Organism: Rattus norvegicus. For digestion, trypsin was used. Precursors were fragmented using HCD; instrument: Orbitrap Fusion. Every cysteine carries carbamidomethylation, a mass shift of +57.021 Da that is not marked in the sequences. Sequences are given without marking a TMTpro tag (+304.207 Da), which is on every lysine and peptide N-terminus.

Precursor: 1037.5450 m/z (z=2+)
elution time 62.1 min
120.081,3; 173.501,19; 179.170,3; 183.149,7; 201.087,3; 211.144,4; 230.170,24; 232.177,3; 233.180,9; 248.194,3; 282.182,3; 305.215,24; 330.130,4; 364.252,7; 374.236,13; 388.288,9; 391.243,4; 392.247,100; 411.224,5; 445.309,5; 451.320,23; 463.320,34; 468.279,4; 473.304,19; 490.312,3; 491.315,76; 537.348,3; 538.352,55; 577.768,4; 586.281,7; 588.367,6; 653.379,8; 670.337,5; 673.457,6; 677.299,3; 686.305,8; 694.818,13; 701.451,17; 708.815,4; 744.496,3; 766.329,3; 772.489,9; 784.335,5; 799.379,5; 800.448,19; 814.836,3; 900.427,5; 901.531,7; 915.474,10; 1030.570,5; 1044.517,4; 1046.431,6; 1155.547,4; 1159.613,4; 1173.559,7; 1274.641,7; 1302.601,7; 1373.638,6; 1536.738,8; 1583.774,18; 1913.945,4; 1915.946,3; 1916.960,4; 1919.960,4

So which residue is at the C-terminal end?
Lysine [K].

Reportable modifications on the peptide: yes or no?
No reportable modification.

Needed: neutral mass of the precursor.
The value is 2073.075 Da, the product of (m/z − 1.00728) and 2.

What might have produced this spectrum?
#1 SVPLAEEEDFDSK	confident, 99%

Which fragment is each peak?
120.081 (imm. F), 183.149 (internal PL-CO), 201.087 (internal AE), 211.144 (internal PL), 282.182 (internal PLA), 305.215 (tag ion), 330.130 (internal AEE), 364.252 (a1), 392.247 (b1), 411.224 (internal PLAE), 451.320 (y1), 463.320 (a2), 473.304 (b2-H2O), 491.315 (b2), 538.352 (y2), 588.367 (b3), 653.379 (y3), 673.457 (a4), 701.451 (b4), 744.496 (a5), 772.489 (b5), 800.448 (y4), 901.531 (b6), 915.474 (y5), 1030.570 (b7), 1044.517 (y6), 1155.547 (y7-H2O), 1159.613 (b8), 1173.559 (y7), 1274.641 (b9), 1302.601 (y8), 1373.638 (y9), 1536.738 (b11), 1583.774 (y11)

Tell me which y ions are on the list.
y1, y2, y3, y4, y5, y6, y7, y8, y9 and y11.

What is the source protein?
non-specific serine/threonine protein kinase (Ttbk1, A0A8I5ZQS3), residues 530 to 542; number of other genes with the same peptide: 1.

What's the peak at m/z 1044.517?
m/z: 1044.517 | Ion: y6 | Description: the last 6 residues (EDFDSK), charge 1+